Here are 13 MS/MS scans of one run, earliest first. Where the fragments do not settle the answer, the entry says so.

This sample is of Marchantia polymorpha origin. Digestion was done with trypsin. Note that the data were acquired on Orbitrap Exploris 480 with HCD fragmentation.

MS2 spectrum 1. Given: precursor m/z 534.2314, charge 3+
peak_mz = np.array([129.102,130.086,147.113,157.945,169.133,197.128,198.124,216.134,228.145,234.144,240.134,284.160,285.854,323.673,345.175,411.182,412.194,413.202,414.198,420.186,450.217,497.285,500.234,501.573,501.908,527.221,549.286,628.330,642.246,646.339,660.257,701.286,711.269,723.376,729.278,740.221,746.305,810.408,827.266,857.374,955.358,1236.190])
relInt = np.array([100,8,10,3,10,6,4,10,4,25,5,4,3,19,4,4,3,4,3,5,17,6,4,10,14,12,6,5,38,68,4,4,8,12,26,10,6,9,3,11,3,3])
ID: RADS(ph)DDSKPVSESK
Assignment confidence: 0.95
Protein match: Nuclear/nucleolar GTPase 2 (AXG93_4343s1040, A0A176VU66); Species: Marchantia polymorpha
Fragment annotation:
129.102	y(1)-H2O
646.339	y(6)
642.246	b(6)-H3PO4
729.278	b(7)-H3PO4
234.144	y(2)
323.673	y(6)++
450.217	y(4)
501.908	prec-H3PO4+++ 13C
527.221	b(5)-H3PO4
857.374	b(8)-H3PO4
169.133	internal-PV-CO
740.221	b(6)
501.573	prec-H3PO4+++
147.113	y(1)
216.134	y(2)-H2O
130.086	y(1)-NH3
549.286	y(5)
197.128	internal-PV
628.330	y(6)-H2O
500.234	internal-PVSES
345.175	y(3)-H2O
284.160	internal-PVS
413.202	internal-PVSE
228.145	b(2)
955.358	b(8)
412.194	b(4)-H3PO4

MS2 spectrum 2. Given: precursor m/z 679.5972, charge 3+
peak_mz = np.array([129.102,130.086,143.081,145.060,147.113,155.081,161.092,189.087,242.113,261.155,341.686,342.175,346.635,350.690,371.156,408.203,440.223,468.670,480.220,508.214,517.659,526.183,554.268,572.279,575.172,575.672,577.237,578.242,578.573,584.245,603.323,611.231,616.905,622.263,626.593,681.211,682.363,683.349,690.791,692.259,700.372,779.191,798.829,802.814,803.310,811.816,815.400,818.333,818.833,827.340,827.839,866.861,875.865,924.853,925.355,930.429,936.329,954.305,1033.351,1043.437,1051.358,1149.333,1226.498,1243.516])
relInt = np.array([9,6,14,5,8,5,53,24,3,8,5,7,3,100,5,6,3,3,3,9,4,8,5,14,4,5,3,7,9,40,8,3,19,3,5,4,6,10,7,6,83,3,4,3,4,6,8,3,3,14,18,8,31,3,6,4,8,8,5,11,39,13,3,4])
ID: TSPGSEHS(ph)DEDDPGRENK
Assignment confidence: 0.95
Fragment annotation:
350.690	y(6)++
700.372	y(6)
161.092	a(2)
875.865	y(16)-H3PO4++
189.087	b(2)
616.905	y(16)+++
827.839	y(15)-H3PO4++ 13C
827.340	y(15)-H3PO4++
683.349	y(6)-NH3
508.214	internal-PGSEH
129.102	y(1)-H2O
147.113	y(1)
815.400	y(7)
261.155	y(2)
603.323	y(5)
342.175	y(6)-NH3++
690.791	y(12)-H3PO4++
682.363	y(6)-H2O
925.355	y(16)++ 13C
130.086	y(1)-NH3
408.203	y(7)++
145.060	internal-GS
341.686	y(6)-H2O++
554.268	internal-PGREN
371.156	internal-PGSE
155.081	internal-PG
798.829	y(14)-H3PO4++
1243.516	y(11)-H3PO4
930.429	y(8)
242.113	internal-SPG
924.853	y(16)++
440.223	internal-PGRE
622.263	y(11)-H3PO4++

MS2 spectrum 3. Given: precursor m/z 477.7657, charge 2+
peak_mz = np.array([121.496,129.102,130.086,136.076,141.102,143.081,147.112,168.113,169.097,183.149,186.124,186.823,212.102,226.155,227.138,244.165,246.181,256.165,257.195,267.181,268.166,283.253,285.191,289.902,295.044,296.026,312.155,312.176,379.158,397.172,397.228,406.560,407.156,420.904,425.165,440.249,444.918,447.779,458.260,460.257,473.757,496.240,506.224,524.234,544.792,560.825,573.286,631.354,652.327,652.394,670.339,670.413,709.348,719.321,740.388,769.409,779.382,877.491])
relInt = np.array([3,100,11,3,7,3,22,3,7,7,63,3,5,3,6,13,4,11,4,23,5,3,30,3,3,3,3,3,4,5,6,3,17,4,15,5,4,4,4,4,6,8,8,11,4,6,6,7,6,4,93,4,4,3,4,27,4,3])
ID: GKVPDET(-h2o)VK
Assignment confidence: 0.60
Close rivals: GKVPDE(-h2o)TVK, probability 0.30
The site of the modification is ambiguous.
Fragment annotation under the best match:
129.102	y(1)-H2O
670.339	y(6)
186.124	b(2)
285.191	b(3)
769.409	y(7)
267.181	b(3)-H2O
147.112	y(1)
425.165	internal-PDET(-h2o)
130.086	y(1)-NH3
524.234	internal-PDET(-h2o)V
169.097	b(2)-NH3
652.327	y(6)-H2O
573.286	y(5)
268.166	b(3)-NH3
440.249	y(4)-H2O
458.260	y(4)
257.195	a(3)
709.348	b(7)
246.181	y(2)
168.113	b(2)-H2O
312.155	internal-VPD

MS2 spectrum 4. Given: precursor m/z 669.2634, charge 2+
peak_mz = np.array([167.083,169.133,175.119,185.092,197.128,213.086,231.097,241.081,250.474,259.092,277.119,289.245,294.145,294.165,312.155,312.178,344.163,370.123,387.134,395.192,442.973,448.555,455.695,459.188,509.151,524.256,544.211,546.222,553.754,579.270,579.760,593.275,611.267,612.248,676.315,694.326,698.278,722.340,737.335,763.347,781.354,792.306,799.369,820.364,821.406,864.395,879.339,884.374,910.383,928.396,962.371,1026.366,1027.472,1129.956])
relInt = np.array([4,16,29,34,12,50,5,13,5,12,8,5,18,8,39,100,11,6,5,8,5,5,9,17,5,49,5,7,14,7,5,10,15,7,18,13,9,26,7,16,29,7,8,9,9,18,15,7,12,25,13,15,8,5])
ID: DPVM(ox)STS(ph)PDHR
Assignment confidence: 0.99
Protein match: CASP-like protein (Mp_1g09310, A0AAF6AN83); Species: Marchantia polymorpha
Fragment annotation:
312.178	y(2)
213.086	b(2)
524.256	y(4)
312.155	b(3)
185.092	a(2)
175.119	y(1)
781.354	y(7)-H3PO4
928.396	y(8)-H3PO4
294.145	b(3)-H2O
459.188	b(4)
169.133	internal-PV-CO
879.339	y(7)
962.371	y(8)-CH4SO
694.326	y(6)-H3PO4
197.128	internal-PV
344.163	internal-PVM(ox)
593.275	y(5)-H3PO4
294.165	y(2)-H2O
1027.472	y(9)-H3PO4
395.192	b(4)-CH4SO
546.222	b(5)
792.306	y(6)

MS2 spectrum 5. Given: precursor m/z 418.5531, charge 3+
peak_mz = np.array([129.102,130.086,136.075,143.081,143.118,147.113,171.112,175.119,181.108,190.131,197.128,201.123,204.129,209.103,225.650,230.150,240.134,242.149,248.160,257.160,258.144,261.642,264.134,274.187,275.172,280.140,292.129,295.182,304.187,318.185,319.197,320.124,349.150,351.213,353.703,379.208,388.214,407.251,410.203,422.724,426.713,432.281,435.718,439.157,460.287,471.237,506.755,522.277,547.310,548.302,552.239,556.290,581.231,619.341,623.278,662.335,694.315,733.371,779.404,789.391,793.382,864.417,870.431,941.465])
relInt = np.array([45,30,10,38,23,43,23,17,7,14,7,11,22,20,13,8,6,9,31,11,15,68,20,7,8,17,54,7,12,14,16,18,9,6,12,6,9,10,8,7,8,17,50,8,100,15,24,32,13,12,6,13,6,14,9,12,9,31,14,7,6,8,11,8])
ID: AAVAAHADN(deam)LATK
Assignment confidence: 0.99
Protein match: Dihydrolipoyl dehydrogenase (AXG93_369s1030, A0A176VSI1); Species: Marchantia polymorpha
Fragment annotation:
435.718	y(8)++
129.102	y(1)-H2O
147.113	y(1)
143.081	b(2)
733.371	y(7)
248.160	y(2)
130.086	y(1)-NH3
506.755	y(10)++
432.281	y(4)
280.140	internal-AAH
319.197	y(3)
471.237	y(9)++
556.290	y(11)++
547.310	y(5)
662.335	y(6)
870.431	y(8)
242.149	b(3)
439.157	internal-HADN(deam)
230.150	y(2)-H2O
941.465	y(9)
426.713	y(8)-H2O++
379.208	internal-VAAH

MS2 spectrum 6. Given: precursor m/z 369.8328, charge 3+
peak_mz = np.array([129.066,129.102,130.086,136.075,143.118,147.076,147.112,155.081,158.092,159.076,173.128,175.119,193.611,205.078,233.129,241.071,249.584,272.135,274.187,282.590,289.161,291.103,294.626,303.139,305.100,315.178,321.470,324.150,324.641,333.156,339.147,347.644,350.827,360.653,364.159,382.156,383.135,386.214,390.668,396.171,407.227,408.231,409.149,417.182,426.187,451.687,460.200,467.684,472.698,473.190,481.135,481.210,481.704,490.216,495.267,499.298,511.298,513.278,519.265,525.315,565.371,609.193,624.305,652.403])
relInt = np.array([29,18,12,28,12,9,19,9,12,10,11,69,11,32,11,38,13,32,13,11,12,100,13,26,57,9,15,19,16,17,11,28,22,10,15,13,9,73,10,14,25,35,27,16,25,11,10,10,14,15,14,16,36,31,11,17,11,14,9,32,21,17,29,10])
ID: GAQADQLPNR and a calcium ion in place of two protons (+37.947 Da), position not fixed by the fragments
Assignment confidence: 0.90
Protein match: Nucleobase-ascorbate transporter 12 (AXG93_1433s1060, A0A176W8P5); Species: Marchantia polymorpha
Fragment annotation:
386.214	y(3)
175.119	y(1)
481.704	y(8)-NH3++
272.135	y(2)-NH3
490.216	y(8)++
129.066	b(2)
426.187	y(7)++
350.827	y(9)+++
609.193	b(6)
499.298	y(4)
481.210	y(8)-H2O++
417.182	y(7)-H2O++
364.159	prec-NH3+++
481.135	b(5)
382.156	y(6)-NH3++
158.092	y(1)-NH3
289.161	y(2)
193.611	y(3)++
390.668	y(6)++

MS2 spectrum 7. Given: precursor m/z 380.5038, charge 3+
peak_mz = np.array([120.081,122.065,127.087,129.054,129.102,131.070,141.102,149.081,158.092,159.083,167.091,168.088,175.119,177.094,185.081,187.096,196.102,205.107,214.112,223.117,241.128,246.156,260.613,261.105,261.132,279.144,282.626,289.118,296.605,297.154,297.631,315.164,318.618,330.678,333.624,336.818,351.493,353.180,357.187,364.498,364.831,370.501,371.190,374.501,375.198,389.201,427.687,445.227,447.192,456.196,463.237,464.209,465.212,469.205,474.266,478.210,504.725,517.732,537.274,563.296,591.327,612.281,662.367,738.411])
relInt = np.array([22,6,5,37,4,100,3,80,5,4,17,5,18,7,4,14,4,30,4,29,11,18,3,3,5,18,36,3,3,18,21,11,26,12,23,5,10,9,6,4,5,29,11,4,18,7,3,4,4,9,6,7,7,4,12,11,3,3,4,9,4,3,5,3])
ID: SPTVQDVEAR plus a calcium ion in place of two protons (+37.947 Da), site not determined
Assignment confidence: 0.40
Close rivals: something else, probability 0.60
Fragment annotation:
175.119	y(1)
246.156	y(2)
375.198	y(3)
474.266	y(4)
478.210	y(8)++
351.493	y(9)+++
357.187	y(3)-H2O
158.092	y(1)-NH3
374.501	prec-H2O+++
469.205	y(8)-H2O++
517.732	y(9)-H2O++
427.687	y(7)++

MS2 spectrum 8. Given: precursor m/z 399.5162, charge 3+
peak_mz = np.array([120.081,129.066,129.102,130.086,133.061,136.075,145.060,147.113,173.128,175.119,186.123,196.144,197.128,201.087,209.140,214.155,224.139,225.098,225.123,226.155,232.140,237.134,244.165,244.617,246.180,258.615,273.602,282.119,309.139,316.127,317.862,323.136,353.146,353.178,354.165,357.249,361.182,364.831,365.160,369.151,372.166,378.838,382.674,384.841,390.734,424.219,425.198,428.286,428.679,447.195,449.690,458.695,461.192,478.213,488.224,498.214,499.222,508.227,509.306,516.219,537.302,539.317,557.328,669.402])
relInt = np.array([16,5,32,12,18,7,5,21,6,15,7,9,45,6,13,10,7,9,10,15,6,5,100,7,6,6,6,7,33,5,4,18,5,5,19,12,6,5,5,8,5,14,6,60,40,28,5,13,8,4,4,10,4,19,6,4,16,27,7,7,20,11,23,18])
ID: none found

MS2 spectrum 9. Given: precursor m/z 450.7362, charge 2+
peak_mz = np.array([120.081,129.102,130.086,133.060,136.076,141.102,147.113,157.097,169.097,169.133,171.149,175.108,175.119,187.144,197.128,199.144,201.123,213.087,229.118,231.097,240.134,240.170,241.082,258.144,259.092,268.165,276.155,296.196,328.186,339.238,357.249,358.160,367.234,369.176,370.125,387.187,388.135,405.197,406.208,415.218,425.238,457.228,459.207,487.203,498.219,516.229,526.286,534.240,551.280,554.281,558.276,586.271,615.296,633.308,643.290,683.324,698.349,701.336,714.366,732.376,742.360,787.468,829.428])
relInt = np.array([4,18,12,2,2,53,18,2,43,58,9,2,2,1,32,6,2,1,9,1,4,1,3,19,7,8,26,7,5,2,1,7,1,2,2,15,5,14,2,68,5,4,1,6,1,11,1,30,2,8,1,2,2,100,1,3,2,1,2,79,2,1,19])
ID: APVVEEEK
Assignment confidence: 0.99
Protein match: Biotin carboxyl carrier protein of acetyl-CoA carboxylase (AXG93_3932s1090, A0A176VKB0); Species: Marchantia polymorpha
Fragment annotation:
633.308	y(5)
732.376	y(6)
415.218	y(7)++
169.133	internal-PV-CO
141.102	a(2)
169.097	b(2)
197.128	internal-PV
534.240	y(4)
276.155	y(2)
829.428	y(7)
258.144	y(2)-H2O
129.102	y(1)-H2O
147.113	y(1)
387.187	y(3)-H2O
405.197	y(3)
130.086	y(1)-NH3
516.229	y(4)-H2O
171.149	internal-VV-CO
229.118	internal-VE
268.165	b(3)
554.281	internal-PVVEE
296.196	internal-PVV
358.160	internal-VEE
259.092	internal-EE
199.144	internal-VV
487.203	internal-VEEE
425.238	internal-PVVE
388.135	internal-EEE
328.186	internal-VVE
457.228	internal-VVEE
683.324	internal-PVVEEE
241.082	internal-EE-H2O
201.123	internal-VE-CO
339.238	a(4)
615.296	y(5)-H2O
370.125	internal-EEE-H2O
406.208	y(7)-H2O++
714.366	y(6)-H2O
367.234	b(4)
240.170	a(3)
231.097	internal-EE-CO

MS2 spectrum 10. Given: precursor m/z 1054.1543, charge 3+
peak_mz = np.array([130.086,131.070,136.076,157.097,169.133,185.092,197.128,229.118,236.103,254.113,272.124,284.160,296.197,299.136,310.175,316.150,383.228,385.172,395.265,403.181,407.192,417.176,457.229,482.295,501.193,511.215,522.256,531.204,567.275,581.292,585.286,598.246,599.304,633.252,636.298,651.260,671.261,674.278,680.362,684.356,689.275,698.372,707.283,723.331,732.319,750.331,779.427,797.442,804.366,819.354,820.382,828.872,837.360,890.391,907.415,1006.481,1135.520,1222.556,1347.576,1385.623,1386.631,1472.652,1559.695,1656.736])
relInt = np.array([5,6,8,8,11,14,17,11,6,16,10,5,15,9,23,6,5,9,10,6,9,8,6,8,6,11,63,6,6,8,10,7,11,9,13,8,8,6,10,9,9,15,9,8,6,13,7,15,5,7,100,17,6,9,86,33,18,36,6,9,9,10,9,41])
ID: IDSSPVVVSTSSDAGTPSSYSEVSPSNPDYK at M+1
Assignment confidence: 0.99
Fragment annotation:
820.382	y(7)
907.415	y(8)
522.256	y(4)
1656.736	y(15)
1222.556	y(11)
1006.481	y(9)
310.175	y(2)
1135.520	y(10)
828.872	y(15)++
197.128	internal-PV
254.113	internal-SSP-H2O
797.442	b(8)
296.197	internal-PVV
698.372	b(7)
185.092	internal-SP
636.298	y(5)
229.118	b(2)
511.215	internal-PSNPD
599.304	b(6)
169.133	internal-PV-CO
1472.652	y(13)
272.124	internal-SSP
395.265	internal-PVVV
680.362	b(7)-H2O
407.192	y(3)-H2O
1559.695	y(14)
385.172	b(4)-H2O
1386.631	y(12) 13C
1385.623	y(12)
299.136	internal-PSN
890.391	y(8)-NH3
482.295	internal-PVVVS
651.260	internal-PSSYSE
157.097	internal-SP-CO
723.331	y(6)
136.076	imm. Y
581.292	b(6)-H2O
779.427	b(8)-H2O
674.278	internal-PSNPDY
403.181	b(4)
316.150	b(3)
284.160	internal-SPV
383.228	internal-SPVV
130.086	y(1)-NH3

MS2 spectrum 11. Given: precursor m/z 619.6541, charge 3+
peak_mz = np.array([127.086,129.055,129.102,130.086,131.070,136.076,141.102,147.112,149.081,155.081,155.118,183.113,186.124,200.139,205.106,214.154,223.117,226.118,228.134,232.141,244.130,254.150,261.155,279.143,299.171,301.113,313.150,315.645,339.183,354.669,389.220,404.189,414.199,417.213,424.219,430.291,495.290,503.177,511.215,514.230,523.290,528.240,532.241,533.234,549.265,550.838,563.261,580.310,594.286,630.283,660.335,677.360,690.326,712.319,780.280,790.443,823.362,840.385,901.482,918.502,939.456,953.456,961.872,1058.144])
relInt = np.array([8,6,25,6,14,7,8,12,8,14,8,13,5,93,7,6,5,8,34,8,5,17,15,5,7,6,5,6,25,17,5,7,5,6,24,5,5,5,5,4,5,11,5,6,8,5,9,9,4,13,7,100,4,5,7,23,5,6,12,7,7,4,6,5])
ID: NIADNPTNVQLPGVYNK
Assignment confidence: 0.99
Fragment annotation:
677.360	y(6)
200.139	a(2)
228.134	b(2)
339.183	y(6)++
129.102	y(1)-H2O
424.219	y(3)
790.443	y(7)
254.150	internal-PGV
261.155	y(2)
155.081	internal-PG
147.112	y(1)
901.482	y(8)-NH3
528.240	b(5)
580.310	y(5)
127.086	internal-PG-CO
299.171	b(3)
136.076	imm. Y
660.335	y(6)-NH3
918.502	y(8)
939.456	b(9)
417.213	internal-PGVY
301.113	internal-ADN
840.385	b(8)
130.086	y(1)-NH3
313.150	internal-NPT
511.215	b(5)-NH3
823.362	b(8)-NH3
414.199	b(4)
523.290	y(4)
244.130	y(2)-NH3

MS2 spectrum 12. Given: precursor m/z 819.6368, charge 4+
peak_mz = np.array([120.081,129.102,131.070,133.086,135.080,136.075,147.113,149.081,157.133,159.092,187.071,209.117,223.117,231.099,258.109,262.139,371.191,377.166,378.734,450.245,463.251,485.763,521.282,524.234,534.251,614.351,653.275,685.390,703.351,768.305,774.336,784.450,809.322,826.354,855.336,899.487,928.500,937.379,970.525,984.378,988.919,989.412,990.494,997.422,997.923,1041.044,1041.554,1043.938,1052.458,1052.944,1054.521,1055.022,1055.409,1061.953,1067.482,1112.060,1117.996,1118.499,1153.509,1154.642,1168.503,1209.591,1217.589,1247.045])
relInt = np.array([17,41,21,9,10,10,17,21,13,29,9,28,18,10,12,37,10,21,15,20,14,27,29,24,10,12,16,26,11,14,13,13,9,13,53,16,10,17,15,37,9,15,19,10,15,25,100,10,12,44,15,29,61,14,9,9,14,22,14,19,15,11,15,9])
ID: KKIEDAVDAAIQW(diox)LDHNQLAESDEFDDK
Assignment confidence: 0.85
Close rivals: something else, probability 0.15
Protein match: Uncharacterized protein (AXG93_3506s1130, A0A176VKF2); Species: Marchantia polymorpha
Fragment annotation:
1041.554	b(10)
1055.409	y(9)
855.336	y(7)
1052.944	y(17)-NH3++
129.102	b(2)++
984.378	y(8)
262.139	y(2)
521.282	b(10)++
1055.022	b(18)++ 13C
159.092	imm. W
485.763	b(9)++
685.390	b(6)
524.234	y(4)
1118.499	y(18)++ 13C
377.166	y(3)
450.245	b(8)++
990.494	b(17)++
1154.642	b(11)
120.081	imm. F
147.113	y(1)
653.275	y(5)
899.487	b(8)
997.923	y(16)++ 13C
1168.503	y(10)
970.525	b(9)
989.412	y(16)-NH3++ 13C
1054.521	b(18)++
1117.996	y(18)++
1153.509	y(19)++
768.305	y(6)
774.336	y(13)++
784.450	b(7)
1052.458	y(17)-H2O++
258.109	internal-DAA
614.351	b(5)
703.351	b(18)+++
371.191	internal-DAAI
997.422	y(16)++
988.919	y(16)-NH3++
187.071	internal-DA

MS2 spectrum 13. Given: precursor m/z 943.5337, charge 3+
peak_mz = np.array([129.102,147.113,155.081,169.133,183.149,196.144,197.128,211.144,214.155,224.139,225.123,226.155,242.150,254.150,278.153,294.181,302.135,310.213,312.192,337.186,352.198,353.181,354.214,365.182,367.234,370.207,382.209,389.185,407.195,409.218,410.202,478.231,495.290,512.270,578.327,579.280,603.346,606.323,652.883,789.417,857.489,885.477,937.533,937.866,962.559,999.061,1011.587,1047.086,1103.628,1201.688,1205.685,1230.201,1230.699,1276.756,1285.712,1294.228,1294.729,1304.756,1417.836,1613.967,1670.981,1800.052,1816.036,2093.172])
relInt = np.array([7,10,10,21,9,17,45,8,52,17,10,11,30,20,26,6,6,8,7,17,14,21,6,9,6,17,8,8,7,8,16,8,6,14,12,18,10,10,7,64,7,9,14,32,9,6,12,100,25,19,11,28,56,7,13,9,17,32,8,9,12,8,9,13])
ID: QLQGPVLPIISERPAVELVPITAEMK
Assignment confidence: 0.90
Protein match: 60S ribosomal protein L13 (AXG93_891s1000, A0A176VM06); Species: Marchantia polymorpha
Fragment annotation:
1047.086	y(19)++
789.417	y(7)
1230.699	y(23)++ 13C
214.155	a(2)
197.128	internal-PV
937.866	prec-NH3+++
242.150	b(2)
1230.201	y(23)++
278.153	y(2)
1103.628	y(20)++
353.181	b(3)-NH3
169.133	internal-PV-CO
254.150	internal-GPV
1201.688	y(22)++
579.280	y(5)
370.207	b(3)
224.139	b(2)-H2O
1294.729	y(24)++ 13C
410.202	b(4)-NH3
512.270	internal-PITAE
352.198	b(3)-H2O
937.533	prec-H2O+++
2093.172	y(19)
1285.712	y(24)-NH3++
1011.587	b(19)-H2O++
225.123	b(2)-NH3
155.081	internal-GP
147.113	y(1)
606.323	b(6)-NH3
885.477	y(16)++
1294.228	y(24)++
183.149	internal-LP-CO
409.218	b(4)-H2O
478.231	y(4)
310.213	internal-PVL
389.185	y(3)-H2O
211.144	internal-LP
382.209	internal-QGPV
129.102	y(1)-H2O
407.195	y(3)
312.192	internal-PIT
294.181	internal-PIT-H2O
367.234	internal-GPVL
302.135	internal-TAE